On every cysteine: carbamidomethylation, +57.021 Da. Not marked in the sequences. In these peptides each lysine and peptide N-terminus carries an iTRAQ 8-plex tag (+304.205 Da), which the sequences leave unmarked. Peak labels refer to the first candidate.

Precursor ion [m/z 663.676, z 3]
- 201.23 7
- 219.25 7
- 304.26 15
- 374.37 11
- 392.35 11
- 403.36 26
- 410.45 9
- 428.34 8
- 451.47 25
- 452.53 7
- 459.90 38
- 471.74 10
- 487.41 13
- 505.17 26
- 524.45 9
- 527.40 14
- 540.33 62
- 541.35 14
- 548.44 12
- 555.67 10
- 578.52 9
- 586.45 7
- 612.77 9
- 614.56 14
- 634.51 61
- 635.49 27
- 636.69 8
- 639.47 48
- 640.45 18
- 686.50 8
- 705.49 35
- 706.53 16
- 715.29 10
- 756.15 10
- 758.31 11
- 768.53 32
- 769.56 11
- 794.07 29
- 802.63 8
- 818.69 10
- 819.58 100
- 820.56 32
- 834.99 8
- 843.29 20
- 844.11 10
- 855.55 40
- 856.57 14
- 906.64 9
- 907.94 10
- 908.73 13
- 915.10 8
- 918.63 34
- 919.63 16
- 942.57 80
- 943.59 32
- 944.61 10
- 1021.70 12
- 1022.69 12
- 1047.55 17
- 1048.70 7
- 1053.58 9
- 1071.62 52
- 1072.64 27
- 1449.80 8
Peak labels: 304.26 [y2], 403.36 [y3], 540.33 [y4], 639.47 [y5], 768.53 [y6], 855.55 [y7], 428.34 [y7^2], 942.57 [y8], 471.74 [y8^2], 1071.62 [y9], 392.35 [b1], 634.51 [b3], 705.49 [b4], 819.58 [b5], 410.45 [b5^2], 918.63 [b6], 459.90 [b6^2], 1047.55 [b7], 524.45 [b7^2], 1449.80 [b11], 794.07 [b12^2], 907.94 [b14^2], 1053.58 [y9-H2O], 487.41 [b2-H2O], 802.63 [b5-NH3], 527.40 [y9-H2O^2 or y14-H2O^3], 541.35 [y4 isotope], 635.49 [b3 isotope], 640.45 [y5 isotope], 706.53 [b4 isotope], 769.56 [y6 isotope], 820.56 [b5 isotope], 856.57 [y7 isotope], 919.63 [b6 isotope], 943.59 [y8 isotope], 1048.70 [b7 isotope], 1072.64 [y9 isotope]
Top hit: SIEANVESSEVHVER
Assignment confidence: secure, 99%
Alternative assignments: -
Mods: only the fixed ones
Theoretical neutral mass: 1988.0118 Da
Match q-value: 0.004
From protein: Syntaxin-12 (Stx12, G3V7P1)
Position in protein: 218-232
Order taken from the database: I2-E3

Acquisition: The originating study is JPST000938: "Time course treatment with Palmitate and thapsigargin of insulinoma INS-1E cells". Derived from Rattus rattus. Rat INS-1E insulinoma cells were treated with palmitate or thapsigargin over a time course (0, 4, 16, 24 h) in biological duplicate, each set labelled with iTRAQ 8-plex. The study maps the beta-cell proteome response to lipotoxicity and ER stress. The peptides result from digestion with trypsin. Spectra were acquired by CID fragmentation; the instrument was LTQ Orbitrap Velos. MS2 resolution: low (0.5 m/z tolerance).